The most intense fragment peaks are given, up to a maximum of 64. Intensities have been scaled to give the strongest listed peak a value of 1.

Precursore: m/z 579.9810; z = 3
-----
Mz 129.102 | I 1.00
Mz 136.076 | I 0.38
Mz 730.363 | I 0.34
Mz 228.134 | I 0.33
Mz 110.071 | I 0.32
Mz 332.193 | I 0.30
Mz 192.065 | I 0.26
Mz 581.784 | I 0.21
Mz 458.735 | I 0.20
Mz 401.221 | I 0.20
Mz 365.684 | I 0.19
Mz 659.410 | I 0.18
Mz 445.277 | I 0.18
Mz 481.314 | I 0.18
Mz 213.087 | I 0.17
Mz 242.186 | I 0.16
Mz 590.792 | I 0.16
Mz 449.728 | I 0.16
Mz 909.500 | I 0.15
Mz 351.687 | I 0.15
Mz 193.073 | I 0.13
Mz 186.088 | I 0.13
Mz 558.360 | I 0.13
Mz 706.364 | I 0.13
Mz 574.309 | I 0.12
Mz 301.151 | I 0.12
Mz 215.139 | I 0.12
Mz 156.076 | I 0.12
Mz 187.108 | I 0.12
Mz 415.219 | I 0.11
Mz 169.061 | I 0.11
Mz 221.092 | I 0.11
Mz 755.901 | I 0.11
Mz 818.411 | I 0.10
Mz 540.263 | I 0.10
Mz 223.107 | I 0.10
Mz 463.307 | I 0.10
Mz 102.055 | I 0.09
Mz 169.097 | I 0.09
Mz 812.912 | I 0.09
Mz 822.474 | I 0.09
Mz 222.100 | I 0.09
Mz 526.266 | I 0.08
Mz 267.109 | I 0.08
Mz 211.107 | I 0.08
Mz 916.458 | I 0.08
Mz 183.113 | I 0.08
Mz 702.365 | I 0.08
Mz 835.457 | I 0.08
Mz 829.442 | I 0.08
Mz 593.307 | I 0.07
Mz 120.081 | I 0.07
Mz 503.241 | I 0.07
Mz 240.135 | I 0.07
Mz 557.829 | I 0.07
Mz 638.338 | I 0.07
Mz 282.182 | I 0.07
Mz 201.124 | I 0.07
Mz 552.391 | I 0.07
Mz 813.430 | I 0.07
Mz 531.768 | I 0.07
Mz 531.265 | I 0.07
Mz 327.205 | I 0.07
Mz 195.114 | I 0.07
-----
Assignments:
332.193 → y3
445.277 → y4
558.360 → y5
659.410 → y6
822.474 → y7
909.500 → y8
706.364 → y12(2+)
755.901 → y13(2+)
812.912 → y14(2+)
228.134 → b2
327.205 → b3
593.307 → b5
730.363 → b6
365.684 → b6(2+)
829.442 → b7
415.219 → b7(2+)
916.458 → b8
458.735 → b8(2+)
540.263 → b9(2+)
590.792 → b10(2+)
186.088 → y2-18
211.107 → b2-17
449.728 → b8-18(2+)
531.265 → b9-18(2+)
581.784 → b10-18(2+)
638.338 → b11-18(2+)
702.365 → a6
574.309 → precursor-17(3+)
169.097 → int. VS-18
187.108 → int. VS
215.139 → int. TL
242.186 → int. LK
267.109 → int. HE
102.055 → imm E
110.071 → imm H
136.076 → imm Y
531.768 → b9-18(2+) iso1
Top hit: LNVHEHVSYTLLKEG-[-0.9840] (0.99)
Calculated mass: 1736.9210 Da; Precursor error: +0.1 ppm; Matched intensity: 59%; Source protein: Succinate--CoA ligase [ADP-forming] subunit beta, mitochondrial (LOC103507361, A0A1S3CXT8); Location: 35-49; Species: Diaphorina citri; Observed mass: 1736.921 Da

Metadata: Material from Diaphorina citri was analysed. Protease treatment was omitted before the peptides were measured. Analysis was carried out on Orbitrap Fusion Lumos.